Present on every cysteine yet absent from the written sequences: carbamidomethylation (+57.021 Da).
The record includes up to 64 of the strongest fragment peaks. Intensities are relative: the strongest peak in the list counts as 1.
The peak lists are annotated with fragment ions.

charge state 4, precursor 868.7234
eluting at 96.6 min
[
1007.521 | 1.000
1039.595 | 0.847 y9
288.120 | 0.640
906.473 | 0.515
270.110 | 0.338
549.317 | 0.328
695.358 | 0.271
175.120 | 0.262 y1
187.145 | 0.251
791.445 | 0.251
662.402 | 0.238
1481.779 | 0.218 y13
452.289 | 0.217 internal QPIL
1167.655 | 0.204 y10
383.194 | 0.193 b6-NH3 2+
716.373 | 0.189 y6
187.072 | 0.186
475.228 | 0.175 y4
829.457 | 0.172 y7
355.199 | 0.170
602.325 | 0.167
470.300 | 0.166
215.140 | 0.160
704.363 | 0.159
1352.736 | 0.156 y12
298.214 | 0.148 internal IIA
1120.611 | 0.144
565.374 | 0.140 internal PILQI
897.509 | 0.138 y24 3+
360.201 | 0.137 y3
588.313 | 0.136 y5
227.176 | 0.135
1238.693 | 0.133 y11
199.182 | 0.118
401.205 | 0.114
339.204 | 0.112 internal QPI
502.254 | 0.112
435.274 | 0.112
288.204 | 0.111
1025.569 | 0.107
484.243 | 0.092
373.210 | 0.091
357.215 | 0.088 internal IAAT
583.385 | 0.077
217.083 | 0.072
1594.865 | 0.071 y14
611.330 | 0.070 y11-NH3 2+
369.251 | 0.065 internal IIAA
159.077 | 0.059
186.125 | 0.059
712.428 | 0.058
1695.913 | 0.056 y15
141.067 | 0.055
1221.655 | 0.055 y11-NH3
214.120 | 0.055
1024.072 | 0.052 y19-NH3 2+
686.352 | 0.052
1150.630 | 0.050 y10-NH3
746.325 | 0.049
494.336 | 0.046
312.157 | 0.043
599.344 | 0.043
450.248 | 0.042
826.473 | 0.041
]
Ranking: {"YFKTIEDLRNKIIAATIENAQPILQIDNAR": 0.90}
PTMs: none | Precursor error: -6.9 ppm | Intensity explained: 38% | Order not shown by the fragments: Y1-E6, D7-A15, P22-I23, N28-A29

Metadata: The biological material was derived from Homo sapiens. Sample details: material: saliva; clinical group: healthy. The spectra were recorded with HCD fragmentation.